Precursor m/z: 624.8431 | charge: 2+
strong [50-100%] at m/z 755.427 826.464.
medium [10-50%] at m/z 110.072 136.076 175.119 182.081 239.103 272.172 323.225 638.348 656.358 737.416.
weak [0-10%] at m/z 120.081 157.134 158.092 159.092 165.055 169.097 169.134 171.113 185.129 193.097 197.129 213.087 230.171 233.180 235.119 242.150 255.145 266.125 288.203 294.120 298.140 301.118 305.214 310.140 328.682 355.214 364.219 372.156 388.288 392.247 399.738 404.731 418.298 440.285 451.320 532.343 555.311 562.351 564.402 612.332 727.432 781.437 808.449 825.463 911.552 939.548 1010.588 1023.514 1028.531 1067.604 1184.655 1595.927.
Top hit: [TMTpro]-SYTVAIAGY
Est. probability: 0.99
Molecular formula: C52[13C]7H90N10[15N]2O17
Monoisotopic mass: 1247.6722 Da
Matched intensity: 70%
Cleavages seen: 8 of 8
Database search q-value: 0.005
From protein: Complement C3 (C3, P01024)
Residues: 1186-1194
Taxon: Homo sapiens
Measured neutral mass: 1247.672 Da
Interpreted peaks:
Imm-Y 136.076
int. AI-28 157.134
int. VA 171.113
y1 182.081
int. AI 185.129
y2 239.103
int. IAG 242.150
tag ion 305.214
y3 310.140
b1 392.247
b2 555.311
b3-18 638.348
b3 656.358
a4 727.432
b4-18 737.416
b4 755.427
b5-18 808.449
b5 826.464
a6 911.552
b6 939.548
b7 1010.588
b8 1067.604

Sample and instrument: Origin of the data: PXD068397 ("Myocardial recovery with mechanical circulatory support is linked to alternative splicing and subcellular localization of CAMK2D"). Taxon: Homo sapiens. Digestion enzyme: trypsin. Mass spectrometer used: Q Exactive HF-X. Fragments with a clear isotope pattern were recalculated as singly charged ions.